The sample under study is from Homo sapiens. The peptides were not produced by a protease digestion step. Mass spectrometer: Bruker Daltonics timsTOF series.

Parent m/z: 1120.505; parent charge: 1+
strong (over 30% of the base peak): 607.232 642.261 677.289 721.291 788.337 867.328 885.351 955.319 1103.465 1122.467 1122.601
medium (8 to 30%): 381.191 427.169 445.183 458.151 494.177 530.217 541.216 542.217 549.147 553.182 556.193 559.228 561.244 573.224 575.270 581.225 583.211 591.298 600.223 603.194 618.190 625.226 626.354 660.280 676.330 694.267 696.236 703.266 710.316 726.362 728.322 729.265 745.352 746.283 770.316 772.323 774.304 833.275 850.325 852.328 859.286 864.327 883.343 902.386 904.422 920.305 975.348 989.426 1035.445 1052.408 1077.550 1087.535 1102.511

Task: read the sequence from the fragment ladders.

Converting the precursor at m/z 1120.505 (1+) to neutral mass gives 1119.498 Da.

y ions read from the C-terminal end; the starting point is water plus a proton (19.018):
y 575.270: +556.252 = a gap that this step does not resolve
y 676.330: +101.060 = T
y 904.422: +228.092 = a gap, perhaps D + L/I, or E + V, or M + P, or N + N
Remaining mass between the last y ion and MH+: 216.08 = a gap, perhaps C + L/I, or D + T, or E + S

b ions read from the N-terminal end; the starting point is a proton (1.007):
b 445.183: +444.176 = a gap that this step does not resolve
b 660.280: +215.097 = a gap, perhaps N + T, or Q + S
b 788.337: +128.057 = Q
b 902.386: +114.049 = N
b 989.426: +87.040 = S
Mass difference, last b ion to MH+ minus H2O: 113.07 = L/I

Between the cleavages of b 660.280 and y 575.270, by the precursor mass: 114.04 = N

Together the steps give (216.08 Da)(228.092 Da)TNQNSL, with each open stretch written as its mass. Any L could be I.

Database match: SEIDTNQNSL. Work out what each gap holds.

216.08 = SE (calculated 216.075)
228.092 = ID (calculated 228.111)
The whole peptide comes to 1119.504 Da, against 1119.498 measured.

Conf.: near certain, 99%
Identified fragments:
445.183  b4
575.270  y5
642.261  b6-H2O
660.280  b6
676.330  y6
770.316  b7-H2O
774.304  y7-NH3
788.337  b7
885.351  b8-NH3
902.386  b8
904.422  y8
989.426  b9
1102.511  precursor-H2O
1103.465  precursor-NH3